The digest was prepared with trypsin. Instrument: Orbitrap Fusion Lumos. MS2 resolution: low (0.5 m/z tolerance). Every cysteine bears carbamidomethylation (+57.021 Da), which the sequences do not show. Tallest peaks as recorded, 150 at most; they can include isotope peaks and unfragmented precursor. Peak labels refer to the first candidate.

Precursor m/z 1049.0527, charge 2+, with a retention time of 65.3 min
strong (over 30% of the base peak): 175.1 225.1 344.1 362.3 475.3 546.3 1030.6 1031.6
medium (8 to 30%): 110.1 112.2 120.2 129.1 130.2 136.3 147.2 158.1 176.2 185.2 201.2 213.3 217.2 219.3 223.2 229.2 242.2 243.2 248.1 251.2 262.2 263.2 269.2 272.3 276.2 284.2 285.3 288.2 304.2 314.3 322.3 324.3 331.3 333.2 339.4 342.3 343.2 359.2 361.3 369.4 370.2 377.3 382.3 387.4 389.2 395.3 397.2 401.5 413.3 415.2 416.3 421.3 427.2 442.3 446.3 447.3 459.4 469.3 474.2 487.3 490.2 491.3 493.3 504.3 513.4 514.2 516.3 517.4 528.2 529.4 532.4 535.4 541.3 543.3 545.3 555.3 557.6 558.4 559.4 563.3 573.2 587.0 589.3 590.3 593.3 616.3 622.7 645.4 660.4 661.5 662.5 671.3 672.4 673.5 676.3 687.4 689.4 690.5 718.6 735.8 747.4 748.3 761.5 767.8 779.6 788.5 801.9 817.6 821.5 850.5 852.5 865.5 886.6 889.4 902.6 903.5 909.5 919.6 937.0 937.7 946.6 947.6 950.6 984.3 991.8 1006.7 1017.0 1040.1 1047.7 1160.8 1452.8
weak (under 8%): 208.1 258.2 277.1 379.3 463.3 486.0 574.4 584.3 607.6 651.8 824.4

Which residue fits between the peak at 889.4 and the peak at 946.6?
gap=57.2; residue=glycine (G); residue mass=57.0

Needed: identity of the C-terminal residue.
Lysine, i.e. K.

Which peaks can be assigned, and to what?
362.3 (b3) | 344.1 (b3-H2O) | 225.1 (b2) | 546.3 (b5) | 475.3 (b4) | 645.4 (b6) | 660.4 (y6) | 377.3 (y3) | 129.1 (y1-H2O) | 1040.1 (prec-H2O^2) | 276.2 (y2) | 110.1 (imm(H)) | 946.6 (y9) | 528.2 (b5-H2O) | 447.3 (a4) | 359.2 (y3-H2O) | 147.2 (y1) | 788.5 (y7) | 889.4 (y8) | 909.5 (a8) | 661.5 (y6 M+1) | 136.3 (imm(Y)) | 1452.8 (y13) | 208.1 (b2-NH3) | 258.2 (y2-H2O)

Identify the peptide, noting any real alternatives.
{"SHHIAVYEITGTQGLLTEK": "99%"}

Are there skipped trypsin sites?
There are none.

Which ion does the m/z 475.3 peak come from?
The peak at m/z 475.3 belongs to b4, i.e. the first 4 residues (SHHI), charge 1+.

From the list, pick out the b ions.
b2, b3, b4, b5 and b6.